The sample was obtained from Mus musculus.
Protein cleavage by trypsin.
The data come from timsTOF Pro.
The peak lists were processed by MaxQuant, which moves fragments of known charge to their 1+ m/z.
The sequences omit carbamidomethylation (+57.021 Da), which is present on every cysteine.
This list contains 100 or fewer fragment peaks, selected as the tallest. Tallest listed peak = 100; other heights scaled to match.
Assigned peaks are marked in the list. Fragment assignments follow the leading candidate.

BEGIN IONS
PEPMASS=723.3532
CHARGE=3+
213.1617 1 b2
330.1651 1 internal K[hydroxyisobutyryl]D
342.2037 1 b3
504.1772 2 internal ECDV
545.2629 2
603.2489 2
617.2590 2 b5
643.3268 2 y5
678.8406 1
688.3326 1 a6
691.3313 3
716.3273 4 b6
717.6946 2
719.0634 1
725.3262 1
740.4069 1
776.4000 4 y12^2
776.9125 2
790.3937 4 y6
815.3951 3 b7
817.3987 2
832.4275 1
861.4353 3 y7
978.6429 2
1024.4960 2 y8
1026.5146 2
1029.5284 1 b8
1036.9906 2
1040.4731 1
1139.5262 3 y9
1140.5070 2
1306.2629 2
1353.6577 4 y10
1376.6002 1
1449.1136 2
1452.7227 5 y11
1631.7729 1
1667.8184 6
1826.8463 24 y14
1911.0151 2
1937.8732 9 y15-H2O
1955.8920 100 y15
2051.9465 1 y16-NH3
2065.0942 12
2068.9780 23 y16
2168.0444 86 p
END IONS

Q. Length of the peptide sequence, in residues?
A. It has 17 residues.

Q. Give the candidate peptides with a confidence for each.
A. VIECDVVK[hydroxyisobutyryl]DYAFVHMEK (0.90)

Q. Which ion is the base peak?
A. m/z 1955.8920 is identified as y15, representing the last 15 residues (ECDVVKDYAFVHMEK), charge 1+.

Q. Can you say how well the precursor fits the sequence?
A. Taking 723.3516 as the calculated m/z, the error equals +2.2 ppm.

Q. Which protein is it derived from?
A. RNA-binding protein 14 (Rbm14, Q8C2Q3), residues 105 to 121 (other genes whose proteins hold it: 1).

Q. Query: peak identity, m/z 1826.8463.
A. Assignment for m/z 1826.8463: y14, i.e. the last 14 residues (CDVVKDYAFVHMEK), charge 1+.